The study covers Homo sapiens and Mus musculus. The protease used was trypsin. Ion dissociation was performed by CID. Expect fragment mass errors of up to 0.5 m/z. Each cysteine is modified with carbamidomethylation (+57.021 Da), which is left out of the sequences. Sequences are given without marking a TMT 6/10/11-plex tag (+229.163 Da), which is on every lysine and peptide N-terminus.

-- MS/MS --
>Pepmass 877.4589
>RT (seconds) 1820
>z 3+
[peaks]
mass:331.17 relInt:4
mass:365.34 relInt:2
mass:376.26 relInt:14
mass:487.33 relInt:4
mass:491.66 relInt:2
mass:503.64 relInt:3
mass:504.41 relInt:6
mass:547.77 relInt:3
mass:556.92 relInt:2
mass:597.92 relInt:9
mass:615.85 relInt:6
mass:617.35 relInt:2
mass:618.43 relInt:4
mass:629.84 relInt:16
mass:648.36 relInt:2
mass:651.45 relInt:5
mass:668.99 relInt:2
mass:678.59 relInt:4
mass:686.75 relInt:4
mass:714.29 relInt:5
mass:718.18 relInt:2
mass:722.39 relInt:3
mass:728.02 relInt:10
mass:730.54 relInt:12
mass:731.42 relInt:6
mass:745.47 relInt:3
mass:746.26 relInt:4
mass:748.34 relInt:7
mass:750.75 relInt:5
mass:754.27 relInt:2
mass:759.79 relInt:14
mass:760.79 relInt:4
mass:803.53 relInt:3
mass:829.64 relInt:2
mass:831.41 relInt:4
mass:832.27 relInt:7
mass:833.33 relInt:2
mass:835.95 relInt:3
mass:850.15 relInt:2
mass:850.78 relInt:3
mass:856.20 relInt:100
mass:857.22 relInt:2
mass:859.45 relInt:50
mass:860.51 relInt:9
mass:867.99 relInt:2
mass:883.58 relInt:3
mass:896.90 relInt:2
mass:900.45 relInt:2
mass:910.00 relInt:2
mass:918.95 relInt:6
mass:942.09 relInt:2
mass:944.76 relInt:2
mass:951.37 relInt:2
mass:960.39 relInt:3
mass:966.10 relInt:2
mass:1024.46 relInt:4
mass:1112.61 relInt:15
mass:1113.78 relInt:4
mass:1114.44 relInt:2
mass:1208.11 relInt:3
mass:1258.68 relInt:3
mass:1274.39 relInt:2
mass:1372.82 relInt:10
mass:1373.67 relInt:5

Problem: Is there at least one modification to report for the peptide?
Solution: Yes: oxidation on M8.

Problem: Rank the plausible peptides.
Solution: ESTATGTM(ox)PHPYPALTPEQK, near certain

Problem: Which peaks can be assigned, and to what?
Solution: a(1)+ at 331.17; y(1)+ at 376.26; y(2)-NH3+ at 487.33; y(2)+ at 504.41; b(4)+ at 618.43; b(10)++ at 629.84; y(4)+ at 730.54; y(4)+ iso1 at 731.42; b(12)++ at 759.79; y(5)+ at 831.41; b(7)-H2O+ at 859.45; b(7)-H2O+ iso1 at 860.51; b(15)++ at 900.45; b(8)+ at 1024.46; y(8)+ at 1112.61; y(8)+ iso1 at 1113.78; b(10)+ at 1258.68; y(10)+ at 1372.82; y(10)+ iso1 at 1373.67

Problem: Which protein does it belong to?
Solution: Fructose-bisphosphate aldolase (Aldoa, A6ZI44, Mus musculus), residues 48 to 67.